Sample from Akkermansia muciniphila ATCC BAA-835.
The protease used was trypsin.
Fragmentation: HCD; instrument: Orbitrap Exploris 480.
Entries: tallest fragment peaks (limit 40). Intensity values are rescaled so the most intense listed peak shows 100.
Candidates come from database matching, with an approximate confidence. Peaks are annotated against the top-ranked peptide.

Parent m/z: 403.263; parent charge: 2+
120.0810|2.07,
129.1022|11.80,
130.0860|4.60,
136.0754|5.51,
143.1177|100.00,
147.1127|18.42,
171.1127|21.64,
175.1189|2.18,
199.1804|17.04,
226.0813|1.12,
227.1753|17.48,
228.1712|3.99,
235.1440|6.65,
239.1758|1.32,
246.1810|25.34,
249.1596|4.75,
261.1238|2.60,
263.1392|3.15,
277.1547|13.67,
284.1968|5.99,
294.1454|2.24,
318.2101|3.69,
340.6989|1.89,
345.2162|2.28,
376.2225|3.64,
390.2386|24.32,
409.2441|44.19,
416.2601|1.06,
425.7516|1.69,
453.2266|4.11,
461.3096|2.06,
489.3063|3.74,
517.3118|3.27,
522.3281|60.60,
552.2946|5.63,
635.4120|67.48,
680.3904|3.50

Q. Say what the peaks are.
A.
mz,ion
143.12,a2
635.41,y5
522.33,y4
409.24,y3
246.18,y2
390.24,internal IIY
171.11,b2
147.11,y1
227.18,internal LI
199.18,internal LI-CO
277.15,internal IY
129.10,y1-H2O
235.14,internal YV-CO
284.20,b3
136.08,imm. Y
249.16,internal IY-CO
130.09,y1-NH3
228.17,y2-H2O
489.31,internal IIYV
318.21,y5²⁺
376.22,internal IYV
263.14,internal YV

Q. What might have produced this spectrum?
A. GLIIYVK - 99%